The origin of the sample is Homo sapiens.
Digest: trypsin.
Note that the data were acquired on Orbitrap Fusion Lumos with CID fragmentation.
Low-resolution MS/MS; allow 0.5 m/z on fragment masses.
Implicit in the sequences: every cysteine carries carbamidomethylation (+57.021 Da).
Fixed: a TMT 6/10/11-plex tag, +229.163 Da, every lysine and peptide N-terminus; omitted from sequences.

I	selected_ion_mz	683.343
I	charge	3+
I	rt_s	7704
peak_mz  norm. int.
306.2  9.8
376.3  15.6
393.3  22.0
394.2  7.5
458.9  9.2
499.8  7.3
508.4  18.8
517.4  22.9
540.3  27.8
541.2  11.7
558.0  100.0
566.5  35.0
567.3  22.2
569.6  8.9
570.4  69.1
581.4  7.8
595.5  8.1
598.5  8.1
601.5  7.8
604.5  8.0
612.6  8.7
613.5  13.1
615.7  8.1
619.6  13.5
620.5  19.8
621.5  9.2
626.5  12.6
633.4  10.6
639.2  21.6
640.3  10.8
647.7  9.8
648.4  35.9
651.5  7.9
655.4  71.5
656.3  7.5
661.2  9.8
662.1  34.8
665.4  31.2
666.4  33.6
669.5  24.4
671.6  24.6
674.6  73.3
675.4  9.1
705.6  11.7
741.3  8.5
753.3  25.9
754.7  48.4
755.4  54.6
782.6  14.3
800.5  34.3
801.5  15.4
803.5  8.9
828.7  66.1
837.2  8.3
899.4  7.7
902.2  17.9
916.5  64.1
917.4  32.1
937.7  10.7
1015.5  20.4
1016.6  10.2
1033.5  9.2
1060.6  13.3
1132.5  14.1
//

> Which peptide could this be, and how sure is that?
{"LSEDEETVYNVFFAR": "almost certain"}

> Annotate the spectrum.
* 393.3 = y3+
* 540.3 = y4+
* 753.3 = y6+
* 916.5 = y7+
* 458.9 = y7++
* 1015.5 = y8+
* 803.5 = b5+
* 1033.5 = b7+
* 517.4 = b7++
* 1132.5 = b8+
* 648.4 = b9++
* 705.6 = b10++
* 754.7 = b11++
* 828.7 = b12++
* 902.2 = b13++
* 937.7 = b14++
* 899.4 = y7-NH3+
* 558.0 = b8-H2O++
* 508.4 = y8++ or b7-H2O++
* 394.2 = y3+ M+1
* 541.2 = y4+ M+1
* 917.4 = y7+ M+1
* 1016.6 = y8+ M+1

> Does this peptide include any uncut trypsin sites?
None were missed.